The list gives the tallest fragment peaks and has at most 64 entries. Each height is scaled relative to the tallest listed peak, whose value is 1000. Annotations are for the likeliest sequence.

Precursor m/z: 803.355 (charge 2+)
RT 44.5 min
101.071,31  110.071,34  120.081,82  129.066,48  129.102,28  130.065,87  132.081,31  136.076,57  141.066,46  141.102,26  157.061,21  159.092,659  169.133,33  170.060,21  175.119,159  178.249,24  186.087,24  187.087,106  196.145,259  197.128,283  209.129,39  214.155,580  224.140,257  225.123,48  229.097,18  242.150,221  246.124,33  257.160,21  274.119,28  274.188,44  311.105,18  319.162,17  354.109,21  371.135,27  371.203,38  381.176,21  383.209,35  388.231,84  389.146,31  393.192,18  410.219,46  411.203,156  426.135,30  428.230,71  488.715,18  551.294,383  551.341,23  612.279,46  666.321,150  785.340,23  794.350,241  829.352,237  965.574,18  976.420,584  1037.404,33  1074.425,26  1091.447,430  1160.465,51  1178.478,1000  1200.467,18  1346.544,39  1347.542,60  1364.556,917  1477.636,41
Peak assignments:
101.07 a1
120.08 imm. F
136.08 imm. Y
159.09 imm. W
175.12 y1
214.16 a2
224.14 b2-18
225.12 b2-17
242.15 b2
246.12 internal WS-28
257.16 y2-17
274.12 internal WS
274.19 y2
311.11 internal FM(diox)
371.14 internal WSD-18
371.20 y3-17
388.23 y3
389.15 internal WSD
410.22 b3-18
411.20 b3-17
426.14 internal DFM(diox)
428.23 b3
488.72 y7^2
551.29 y4
612.28 b5-18
666.32 y5
794.35 precursor-18^2
829.35 y6
976.42 y7
1037.40 b8-18
1074.43 y8-17
1091.45 y8
1160.47 y9-18
1178.48 y9
1200.47 b9-18
1346.54 y10-18
1347.54 y10-17
1364.56 y10
1477.64 y11
Peptide candidates: {"QLWSDFM(diox)DYNVR": 0.90}
Modifications: dioxidation on M7
Elemental formula: C71H100N18O23S
Monoisotopic mass: 1604.6929 Da
Intensity explained: 84%
Backbone bonds with an ion: 11 of 11
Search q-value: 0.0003
Precursor neutral mass: 1604.695 Da

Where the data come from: Source species: Prevotella intermedia ATCC 25611 = DSM 20706. Conditions of this sample: strain: ATCC 25611. Digestion of the proteins employed trypsin. Data were collected on Orbitrap Fusion Lumos.